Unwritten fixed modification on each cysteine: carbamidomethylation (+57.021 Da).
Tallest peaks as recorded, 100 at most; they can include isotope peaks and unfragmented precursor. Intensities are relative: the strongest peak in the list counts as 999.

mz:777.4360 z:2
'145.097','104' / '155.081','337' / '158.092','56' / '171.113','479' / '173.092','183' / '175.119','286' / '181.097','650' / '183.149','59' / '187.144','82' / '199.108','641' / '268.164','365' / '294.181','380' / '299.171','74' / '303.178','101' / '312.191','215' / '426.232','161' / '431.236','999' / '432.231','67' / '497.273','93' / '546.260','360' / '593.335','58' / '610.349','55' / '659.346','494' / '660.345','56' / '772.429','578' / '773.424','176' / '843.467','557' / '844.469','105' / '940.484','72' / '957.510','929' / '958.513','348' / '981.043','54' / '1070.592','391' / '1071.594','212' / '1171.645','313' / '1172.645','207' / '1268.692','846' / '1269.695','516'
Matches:
1. ATLPTLNALIDQGAR | almost certain
Mods: none | Elemental formula: C67H116N20O22 | Monoisotopic mass: 1552.8573 Da | Mass error: +0.1 ppm | Cleavages seen: 12 of 14 | Precursor neutral mass: 1552.857 Da
Identified fragments:
- 145.097: a2+
- 155.081: b2-H2O+
- 158.092: y1-NH3+
- 171.113: int. PT-CO
- 173.092: b2+
- 175.119: y1+
- 181.097: int. PT-H2O
- 199.108: int. PT
- 268.164: b3-H2O+
- 294.181: int. TLP-H2O
- 299.171: int. LNA
- 303.178: y3+
- 312.191: int. TLP
- 426.232: int. PTLN
- 431.236: y4+
- 497.273: int. PTLNA
- 546.260: y5+
- 659.346: y6+
- 660.345: y6+ isotope
- 772.429: y7+
- 843.467: y8+
- 844.469: y8+ isotope
- 940.484: y9-NH3+
- 957.510: y9+
- 958.513: y9+ isotope
- 1070.592: y10+
- 1071.594: y10+ isotope
- 1171.645: y11+
- 1172.645: y11+ isotope
- 1268.692: y12+
- 1269.695: y12+ isotope

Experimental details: The sample derives from Microbacterium sp. LEw-1055. Conditions of this sample: strain: Viu22. The digestion used trypsin. The instrument used was Q Exactive HF.